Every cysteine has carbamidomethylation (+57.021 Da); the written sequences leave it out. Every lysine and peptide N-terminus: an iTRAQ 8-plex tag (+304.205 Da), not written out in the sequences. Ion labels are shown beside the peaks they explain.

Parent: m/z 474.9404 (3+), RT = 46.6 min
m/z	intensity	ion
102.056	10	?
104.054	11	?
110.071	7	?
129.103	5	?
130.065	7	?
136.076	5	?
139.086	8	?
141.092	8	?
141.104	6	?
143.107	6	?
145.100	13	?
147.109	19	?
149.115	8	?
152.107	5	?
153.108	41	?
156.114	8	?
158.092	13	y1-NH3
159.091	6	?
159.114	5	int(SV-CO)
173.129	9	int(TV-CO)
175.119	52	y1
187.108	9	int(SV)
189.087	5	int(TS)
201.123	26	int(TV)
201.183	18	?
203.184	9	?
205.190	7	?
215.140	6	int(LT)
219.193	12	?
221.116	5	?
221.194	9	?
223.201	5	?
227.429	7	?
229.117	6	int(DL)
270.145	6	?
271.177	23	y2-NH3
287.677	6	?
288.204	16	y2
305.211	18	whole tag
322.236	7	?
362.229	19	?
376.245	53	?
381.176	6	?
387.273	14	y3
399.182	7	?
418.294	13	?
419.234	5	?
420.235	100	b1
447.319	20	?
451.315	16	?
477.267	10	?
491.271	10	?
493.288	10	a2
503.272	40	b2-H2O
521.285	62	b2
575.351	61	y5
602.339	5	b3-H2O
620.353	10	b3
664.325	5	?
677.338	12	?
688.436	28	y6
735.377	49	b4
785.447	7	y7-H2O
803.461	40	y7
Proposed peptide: DTVDLTSVLR (99%)
PTMs: only the fixed ones
Theoretical neutral mass: 1421.8033 Da
Precursor mass error: -2.7 ppm
Cleavages seen: 8 of 9
Protein: ADP-ribosylhydrolase ARH3 (ADPRS, A0A452E8X2)
Protein positions: 48-57
Organism: Capra hircus
Measured neutral mass: 1421.799 Da
Order not shown by the fragments: T6-S7

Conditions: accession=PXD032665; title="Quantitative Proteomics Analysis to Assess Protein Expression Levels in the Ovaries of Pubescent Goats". The sample under study is from Capra hircus. The sample: strain: Anhui white goat; material: ovary; itraq mix: prepubertal and pubertal ovaries. Proteolysis: trypsin. These spectra were measured on Q Exactive HF.